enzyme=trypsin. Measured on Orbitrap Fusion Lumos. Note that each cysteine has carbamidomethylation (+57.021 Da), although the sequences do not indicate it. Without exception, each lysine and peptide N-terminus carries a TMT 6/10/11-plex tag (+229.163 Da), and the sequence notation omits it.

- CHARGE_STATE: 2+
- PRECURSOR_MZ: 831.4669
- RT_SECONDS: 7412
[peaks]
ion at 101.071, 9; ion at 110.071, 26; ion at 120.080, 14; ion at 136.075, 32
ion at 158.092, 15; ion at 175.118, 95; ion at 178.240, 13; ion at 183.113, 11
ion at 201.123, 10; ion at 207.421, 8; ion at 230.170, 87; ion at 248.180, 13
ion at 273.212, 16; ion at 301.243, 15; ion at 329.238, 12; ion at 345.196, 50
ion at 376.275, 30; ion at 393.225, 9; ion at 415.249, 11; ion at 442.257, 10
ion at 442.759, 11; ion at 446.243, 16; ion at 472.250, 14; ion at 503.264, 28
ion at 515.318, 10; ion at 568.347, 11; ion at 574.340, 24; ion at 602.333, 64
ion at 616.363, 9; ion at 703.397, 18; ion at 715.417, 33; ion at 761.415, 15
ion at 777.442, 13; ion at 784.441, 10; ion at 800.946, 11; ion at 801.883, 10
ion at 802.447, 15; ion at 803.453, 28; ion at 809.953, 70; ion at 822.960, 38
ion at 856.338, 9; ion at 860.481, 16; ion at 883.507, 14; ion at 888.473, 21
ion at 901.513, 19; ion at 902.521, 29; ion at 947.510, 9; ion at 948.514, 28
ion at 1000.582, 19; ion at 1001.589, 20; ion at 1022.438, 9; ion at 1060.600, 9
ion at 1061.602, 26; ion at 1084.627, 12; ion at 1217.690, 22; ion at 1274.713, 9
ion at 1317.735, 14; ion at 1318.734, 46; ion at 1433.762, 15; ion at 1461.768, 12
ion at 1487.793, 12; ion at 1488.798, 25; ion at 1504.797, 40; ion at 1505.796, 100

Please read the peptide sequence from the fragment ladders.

The precursor ion at m/z 831.4669 carries charge 2+, so its neutral mass is 1660.919 Da.

y ladder (C-terminus first), start = water + proton (19.018):
y1 175.118: +156.100 = R
y(n) 761.415: +586.297 = residues left unassigned
y(n) 860.481: +99.066 = V
y(n) 947.510: +87.029 = S
y(n) 1060.600: +113.090 = L/I
y(n) 1317.735: +257.135 = possibly A + W, or R + T
Gap between the last y ion and the whole peptide (MH+): 344.19 = D with the terminal +229.16

b ions read from the N-terminal end; the starting point is a proton (1.007):
b1 345.196: +344.189 = D with the terminal +229.16
b2 446.243: +101.047 = T
b3 503.264: +57.021 = G
b4 602.333: +99.069 = V
b5 715.417: +113.084 = L/I
b6 802.447: +87.030 = S
b7 901.513: +99.066 = V
b8 1000.582: +99.069 = V

Between the cleavages of b 1000.582 and y 175.118, by the precursor mass: 487.23 = residues left unassigned

Together the steps give DTGVLSVV(487.23 Da)R, with each open stretch written as its mass. Mass does not tell L from I, so L stands for either.

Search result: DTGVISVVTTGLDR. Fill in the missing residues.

TTGLD accounts for the 487.23 gap (calc. 487.228).
The peptide's calculated mass is 1660.920 Da.

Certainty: near certain, 99%
Identified fragments: 175.118 = y1, 230.170 = cleaved tag, 602.333 = b4, 345.196 = b1, 715.417 = b5, 503.264 = b3, 574.340 = a4, 1001.589 = b8+i, 1000.582 = b8, 901.513 = b7, 446.243 = b2, 860.481 = y8, 761.415 = y7, 802.447 = b6, 158.092 = y1-17, 1317.735 = y13, 883.507 = b7-18, 784.441 = b6-18, 1060.600 = y10, 947.510 = y9